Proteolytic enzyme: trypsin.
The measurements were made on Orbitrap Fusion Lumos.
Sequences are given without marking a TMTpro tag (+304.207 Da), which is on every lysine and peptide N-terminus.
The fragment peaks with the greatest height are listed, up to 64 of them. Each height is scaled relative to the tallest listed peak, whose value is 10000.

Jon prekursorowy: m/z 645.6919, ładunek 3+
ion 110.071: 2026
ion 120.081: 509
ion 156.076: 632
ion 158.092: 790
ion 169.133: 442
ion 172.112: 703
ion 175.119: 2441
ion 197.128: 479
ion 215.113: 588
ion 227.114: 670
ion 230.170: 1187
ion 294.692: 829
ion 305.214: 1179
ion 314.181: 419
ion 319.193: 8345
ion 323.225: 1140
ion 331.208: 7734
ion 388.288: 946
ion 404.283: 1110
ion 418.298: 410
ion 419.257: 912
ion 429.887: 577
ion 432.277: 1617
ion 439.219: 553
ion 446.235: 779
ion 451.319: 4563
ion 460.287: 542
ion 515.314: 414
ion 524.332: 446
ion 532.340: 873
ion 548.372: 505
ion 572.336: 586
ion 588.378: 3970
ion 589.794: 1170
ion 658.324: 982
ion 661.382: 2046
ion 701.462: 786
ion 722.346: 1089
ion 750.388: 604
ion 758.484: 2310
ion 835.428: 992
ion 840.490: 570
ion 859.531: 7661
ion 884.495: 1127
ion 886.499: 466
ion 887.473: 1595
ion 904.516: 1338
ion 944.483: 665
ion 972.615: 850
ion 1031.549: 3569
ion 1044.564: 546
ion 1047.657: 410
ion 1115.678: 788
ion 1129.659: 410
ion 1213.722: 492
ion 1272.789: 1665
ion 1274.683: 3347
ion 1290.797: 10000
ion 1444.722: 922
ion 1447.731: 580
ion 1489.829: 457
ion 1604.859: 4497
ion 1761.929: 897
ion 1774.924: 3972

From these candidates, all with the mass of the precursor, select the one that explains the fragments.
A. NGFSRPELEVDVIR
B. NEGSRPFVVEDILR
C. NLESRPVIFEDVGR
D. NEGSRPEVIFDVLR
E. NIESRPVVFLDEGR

Answer: C (NLESRPVIFEDVGR). Looking at matched b and y ions, we get 2 for A, 2 for B, 14 for C, 2 for D and 8 for E.

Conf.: secure
Peak assignments: y1 (175.12), y3 (331.21), y4 (446.24), y6 (722.35), y7 (835.43), y9 (1031.55), y11 (1274.68), b1 (419.26), b2 (532.34), b3 (661.38), b5 (904.52), b8 (1213.72), b10 (1489.83), b11 (1604.86), y1-NH3 (158.09), y2-NH3 (215.11), y3-NH3 (314.18), y13-NH3^2 (750.39), b2-NH3 (515.31), b5-H2O (886.50), immonium F (120.08), tag ion (305.21)